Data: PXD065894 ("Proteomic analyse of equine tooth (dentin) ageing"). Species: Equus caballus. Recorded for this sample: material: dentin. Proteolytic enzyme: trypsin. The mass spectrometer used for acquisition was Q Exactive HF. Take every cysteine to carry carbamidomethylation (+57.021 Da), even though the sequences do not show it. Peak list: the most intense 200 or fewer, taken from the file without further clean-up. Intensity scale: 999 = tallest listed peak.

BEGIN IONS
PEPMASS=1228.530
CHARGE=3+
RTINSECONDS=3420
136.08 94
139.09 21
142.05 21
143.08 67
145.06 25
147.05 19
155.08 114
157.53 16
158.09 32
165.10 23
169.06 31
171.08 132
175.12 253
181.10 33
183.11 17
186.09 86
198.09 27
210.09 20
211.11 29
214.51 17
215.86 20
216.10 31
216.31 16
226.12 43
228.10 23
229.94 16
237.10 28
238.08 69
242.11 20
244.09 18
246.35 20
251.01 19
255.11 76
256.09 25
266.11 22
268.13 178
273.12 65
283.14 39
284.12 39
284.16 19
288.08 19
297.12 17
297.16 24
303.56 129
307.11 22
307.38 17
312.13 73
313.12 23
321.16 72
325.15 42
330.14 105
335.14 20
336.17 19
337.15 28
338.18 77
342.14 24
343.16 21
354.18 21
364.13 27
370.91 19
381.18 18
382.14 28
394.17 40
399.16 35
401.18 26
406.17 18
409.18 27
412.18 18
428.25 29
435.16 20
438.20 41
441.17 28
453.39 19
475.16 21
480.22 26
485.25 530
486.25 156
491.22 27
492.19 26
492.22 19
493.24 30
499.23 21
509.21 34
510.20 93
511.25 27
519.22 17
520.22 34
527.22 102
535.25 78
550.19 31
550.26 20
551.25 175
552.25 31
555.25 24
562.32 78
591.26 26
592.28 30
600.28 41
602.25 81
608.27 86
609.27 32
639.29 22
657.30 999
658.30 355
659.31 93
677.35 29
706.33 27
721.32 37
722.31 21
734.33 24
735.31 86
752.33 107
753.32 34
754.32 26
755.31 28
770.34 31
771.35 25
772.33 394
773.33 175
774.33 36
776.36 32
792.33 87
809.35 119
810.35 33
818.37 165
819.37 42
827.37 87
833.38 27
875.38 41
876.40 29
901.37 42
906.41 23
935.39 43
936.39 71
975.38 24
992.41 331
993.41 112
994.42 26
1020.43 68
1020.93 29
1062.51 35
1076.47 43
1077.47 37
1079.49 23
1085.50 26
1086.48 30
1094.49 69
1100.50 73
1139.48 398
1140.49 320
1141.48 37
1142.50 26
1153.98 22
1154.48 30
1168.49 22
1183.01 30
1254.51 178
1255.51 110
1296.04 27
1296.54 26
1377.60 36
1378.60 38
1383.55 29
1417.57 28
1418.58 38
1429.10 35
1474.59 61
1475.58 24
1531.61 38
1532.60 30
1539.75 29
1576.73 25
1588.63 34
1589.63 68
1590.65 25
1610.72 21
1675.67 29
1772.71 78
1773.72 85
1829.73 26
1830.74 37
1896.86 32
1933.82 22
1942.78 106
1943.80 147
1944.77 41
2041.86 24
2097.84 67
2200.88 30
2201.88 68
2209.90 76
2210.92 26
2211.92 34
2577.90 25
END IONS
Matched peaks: immonium Y at 136.08, P(ox)G-CO internal at 143.08, b2 at 145.06, GP internal at 155.08, y1-NH3 at 158.09, P(ox)G internal at 171.08, y1 at 175.12, PP(ox)-CO internal at 183.11, QG internal at 186.09, SQ-H2O internal at 198.09, PP(ox) internal at 211.11, SQ internal at 216.10, GPA internal at 226.12, GPS internal at 242.11, b3-H2O at 255.11, b3-NH3 at 256.09, GPP(ox) internal at 268.13, b3 at 273.12, QGP internal at 283.14, P(ox)GP(ox) internal at 284.12, DGD internal at 288.08, b4-H2O at 312.13, b4-NH3 at 313.12, y2-NH3 at 321.16, GPP(ox)G internal at 325.15, b4 at 330.14, GGGY internal at 335.14, y2 at 338.18, QGPA internal at 354.18, PP(ox)GP(ox) internal at 381.18, b5-H2O at 399.16, QGSQ internal at 401.18, P(ox)GPSG internal at 412.18, P(ox)GPP(ox)G internal at 438.20, y3 at 485.25, y3 M+1 at 486.25, PAGPP(ox)G internal at 493.24, PSGGGY internal at 519.22, b6-H2O at 527.22, P(ox)GPP(ox)GP internal at 535.25, PP(ox)GP(ox)P(ox)G internal at 551.25, PP(ox)GP(ox)P(ox)G internal M+1 at 552.25, y4 at 600.28, b7 at 602.25, y5-H2O at 639.29, y5 at 657.30, y5 M+1 at 658.30, y5 M+2 at 659.31, b9-H2O at 752.33, y6-H2O at 754.32, y6-NH3 at 755.31, b9 at 770.34, b9 M+1 at 771.35, y6 at 772.33, y6 M+1 at 773.33, b10-H2O at 809.35, b10-H2O M+1 at 810.35, b10 at 827.37, b11-H2O at 906.41, y7 at 935.39, y8-NH3 at 975.38, y8 at 992.41, y8 M+1 at 993.41, y8 M+2 at 994.42, y19++ at 1020.43, y19++ M+1 at 1020.93, b13-H2O at 1076.47, b13-H2O M+1 at 1077.47, b13 at 1094.49, y9 at 1139.48, y9 M+1 at 1140.49, y22++ at 1153.98, y22++ M+1 at 1154.48, y10 at 1254.51, y10 M+1 at 1255.51, b16 at 1377.60, b16 M+1 at 1378.60, y11 at 1417.57, y11 M+1 at 1418.58, y28++ at 1429.10, y12 at 1474.59, y12 M+1 at 1475.58, y13 at 1531.61, y13 M+1 at 1532.60, y14 at 1588.63, y15 at 1675.67, y16 at 1772.71, y16 M+1 at 1773.72, y17 at 1829.73, y17 M+1 at 1830.74, y18 at 1942.78, y21 at 2209.90, y21 M+1 at 2210.92, y21 M+2 at 2211.92
Best match: GSQGSQGPAGPP(ox)GP(ox)P(ox)GPP(ox)GPP(ox)GPSGGGYDFGYDGDFYR (moderate)
Observed mass: 3682.568 Da